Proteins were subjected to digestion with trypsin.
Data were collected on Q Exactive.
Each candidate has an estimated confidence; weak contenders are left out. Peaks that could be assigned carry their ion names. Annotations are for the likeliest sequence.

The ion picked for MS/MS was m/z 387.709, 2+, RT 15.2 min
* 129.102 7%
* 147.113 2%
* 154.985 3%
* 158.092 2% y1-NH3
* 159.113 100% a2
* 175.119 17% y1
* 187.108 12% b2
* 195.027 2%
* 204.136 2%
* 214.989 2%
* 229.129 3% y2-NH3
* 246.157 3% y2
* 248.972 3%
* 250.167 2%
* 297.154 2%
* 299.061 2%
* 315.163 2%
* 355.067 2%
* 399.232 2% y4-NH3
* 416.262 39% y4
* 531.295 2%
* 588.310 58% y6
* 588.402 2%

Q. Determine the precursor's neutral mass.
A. The calculation (m/z − 1.00728) × 2 returns 773.403 Da.

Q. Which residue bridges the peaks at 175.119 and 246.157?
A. The interval measures 71.038 and matches alanine (A), residue mass 71.037.

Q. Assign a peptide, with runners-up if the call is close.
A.
1. SVGDGIAR	firm

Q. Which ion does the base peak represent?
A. Identity of m/z 159.113: a2 - the first 2 residues (SV), charge 1+, minus CO.

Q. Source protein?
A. ATP synthase subunit alpha (AA0117_g3274, A0A177D9W8, Alternaria alternata), residues 73 to 80 (shared; other genes: 3).